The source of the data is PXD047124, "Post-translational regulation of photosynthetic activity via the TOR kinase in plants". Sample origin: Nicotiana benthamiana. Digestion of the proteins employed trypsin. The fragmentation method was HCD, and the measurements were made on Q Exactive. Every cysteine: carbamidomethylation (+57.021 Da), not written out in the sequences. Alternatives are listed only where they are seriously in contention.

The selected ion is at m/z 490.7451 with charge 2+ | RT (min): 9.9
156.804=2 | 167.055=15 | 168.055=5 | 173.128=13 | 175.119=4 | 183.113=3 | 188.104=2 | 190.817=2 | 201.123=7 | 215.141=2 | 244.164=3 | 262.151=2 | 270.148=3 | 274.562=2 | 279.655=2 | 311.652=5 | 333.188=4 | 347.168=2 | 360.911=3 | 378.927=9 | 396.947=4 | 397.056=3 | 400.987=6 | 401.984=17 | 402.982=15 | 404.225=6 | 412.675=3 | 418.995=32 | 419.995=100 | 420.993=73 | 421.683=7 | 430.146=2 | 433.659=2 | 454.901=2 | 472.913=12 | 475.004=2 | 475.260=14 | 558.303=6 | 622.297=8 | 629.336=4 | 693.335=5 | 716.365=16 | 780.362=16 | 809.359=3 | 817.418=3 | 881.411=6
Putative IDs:
#1 VTSAM[Oxidation]AAASR: very high, 99%
Formula: C38H69N13O15S
Monoisotopic mass: 979.4757 Da
Intensity explained: 28%
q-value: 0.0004
Order taken from the database: none
Fragment ions:
156.804=2 = n/a | 167.055=15 = n/a | 168.055=5 = n/a | 173.128=13 = a2 | 175.119=4 = y1 | 183.113=3 = b2-H2O | 188.104=2 = n/a | 190.817=2 = n/a | 201.123=7 = b2 | 215.141=2 = n/a | 244.164=3 = n/a | 262.151=2 = y2 | 270.148=3 = b3-H2O | 274.562=2 = n/a | 279.655=2 = y6-CH4SO++ | 311.652=5 = y6++ | 333.188=4 = y3 | 347.168=2 = y7++ | 360.911=3 = n/a | 378.927=9 = n/a | 396.947=4 = n/a | 397.056=3 = n/a | 400.987=6 = n/a | 401.984=17 = n/a | 402.982=15 = n/a | 404.225=6 = y4 | 412.675=3 = n/a | 418.995=32 = n/a | 419.995=100 = n/a | 420.993=73 = n/a | 421.683=7 = n/a | 430.146=2 = n/a | 433.659=2 = n/a | 454.901=2 = n/a | 472.913=12 = n/a | 475.004=2 = n/a | 475.260=14 = y5 | 558.303=6 = y6-CH4SO | 622.297=8 = y6 | 629.336=4 = y7-CH4SO | 693.335=5 = y7 | 716.365=16 = y8-CH4SO | 780.362=16 = y8 | 809.359=3 = n/a | 817.418=3 = y9-CH4SO | 881.411=6 = y9